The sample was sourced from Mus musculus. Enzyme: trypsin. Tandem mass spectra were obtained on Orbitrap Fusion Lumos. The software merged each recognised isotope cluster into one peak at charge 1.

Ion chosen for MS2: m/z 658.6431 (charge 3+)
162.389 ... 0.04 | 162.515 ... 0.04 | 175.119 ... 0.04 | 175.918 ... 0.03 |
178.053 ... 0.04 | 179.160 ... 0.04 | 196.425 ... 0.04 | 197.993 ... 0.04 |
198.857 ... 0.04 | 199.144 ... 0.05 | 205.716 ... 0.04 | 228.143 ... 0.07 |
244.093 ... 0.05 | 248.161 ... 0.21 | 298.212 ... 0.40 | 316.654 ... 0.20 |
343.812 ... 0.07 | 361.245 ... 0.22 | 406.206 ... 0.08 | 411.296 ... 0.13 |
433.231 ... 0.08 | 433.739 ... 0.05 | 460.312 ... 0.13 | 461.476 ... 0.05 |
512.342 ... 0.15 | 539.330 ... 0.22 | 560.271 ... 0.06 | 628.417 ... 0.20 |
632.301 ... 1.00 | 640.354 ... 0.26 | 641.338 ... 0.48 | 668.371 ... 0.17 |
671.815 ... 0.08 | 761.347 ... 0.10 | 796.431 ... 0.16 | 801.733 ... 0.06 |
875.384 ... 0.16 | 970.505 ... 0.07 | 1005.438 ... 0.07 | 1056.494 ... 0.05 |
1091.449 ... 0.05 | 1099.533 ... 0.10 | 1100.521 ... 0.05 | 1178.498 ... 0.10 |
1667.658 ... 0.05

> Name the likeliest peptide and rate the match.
{"RAPTLEQSSENEPEGSSR": 0.99}

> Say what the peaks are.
{"y_1": 175.119, "b_2": 228.143, "internal-EN": 244.093, "y_6(2+)": 316.654, "y_4": 406.206, "b_8-18(2+)": 433.231, "b_5": 539.330, "y_6": 632.301, "b_6": 668.371, "b_12(2+)": 671.815, "y_7": 761.347, "b_7": 796.431, "y_8": 875.384, "b_9": 970.505, "y_10": 1091.449, "b_10": 1099.533, "y_11": 1178.498}